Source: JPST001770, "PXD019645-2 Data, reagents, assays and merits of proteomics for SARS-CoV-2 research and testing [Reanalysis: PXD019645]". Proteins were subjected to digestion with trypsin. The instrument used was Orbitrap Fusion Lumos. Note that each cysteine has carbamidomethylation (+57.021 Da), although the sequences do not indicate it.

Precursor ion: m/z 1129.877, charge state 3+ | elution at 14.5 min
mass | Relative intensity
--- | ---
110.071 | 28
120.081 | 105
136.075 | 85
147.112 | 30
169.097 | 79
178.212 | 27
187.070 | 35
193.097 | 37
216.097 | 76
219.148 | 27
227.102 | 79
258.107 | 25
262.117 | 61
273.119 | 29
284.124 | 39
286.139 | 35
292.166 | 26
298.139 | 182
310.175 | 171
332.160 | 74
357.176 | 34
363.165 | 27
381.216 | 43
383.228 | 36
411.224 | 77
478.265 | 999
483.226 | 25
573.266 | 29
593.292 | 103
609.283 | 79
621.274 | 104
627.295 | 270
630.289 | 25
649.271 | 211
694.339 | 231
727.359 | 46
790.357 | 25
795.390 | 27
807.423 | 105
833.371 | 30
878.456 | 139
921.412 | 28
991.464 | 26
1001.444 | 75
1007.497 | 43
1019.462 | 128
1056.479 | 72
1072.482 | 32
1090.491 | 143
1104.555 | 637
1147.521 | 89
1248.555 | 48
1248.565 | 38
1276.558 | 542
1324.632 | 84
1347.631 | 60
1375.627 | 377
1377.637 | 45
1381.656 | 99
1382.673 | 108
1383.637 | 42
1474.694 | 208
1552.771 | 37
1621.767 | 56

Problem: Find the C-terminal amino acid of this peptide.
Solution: K = lysine.

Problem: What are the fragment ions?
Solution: 110.071 = imm. H, 120.081 = imm. F, 136.075 = imm. Y, 147.112 = y1, 169.097 = int. PA, 187.070 = int. GE, 193.097 = a2, 216.097 = int. NT, 227.102 = int. PE, 258.107 = int. AGE, 262.117 = int. FN, 273.119 = int. NTG, 284.124 = int. DPA, 286.139 = int. GEV, 292.166 = y2-H2O, 298.139 = int. PEA, 310.175 = y2, 332.160 = int. PAY, 357.176 = int. VAGE, 363.165 = int. FNT, 381.216 = y3, 411.224 = int. PEAI, 478.265 = y4, 593.292 = y5, 621.274 = a6, 627.295 = int. PEAITD, 649.271 = b6, 694.339 = y6, 807.423 = y7, 878.456 = y8, 991.464 = a10, 1001.444 = b10-H2O, 1007.497 = y9, 1019.462 = b10, 1072.482 = b11-H2O, 1090.491 = b11, 1104.555 = y10, 1147.521 = b12, 1248.565 = a13, 1276.558 = b13, 1324.632 = y12, 1347.631 = b27^2+, 1375.627 = b14, 1381.656 = y13, 1474.694 = b15, 1621.767 = b16

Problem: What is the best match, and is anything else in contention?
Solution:
- GYSFGHPSSVAGEVVFNTGLGGYPEAITDPAYK: very high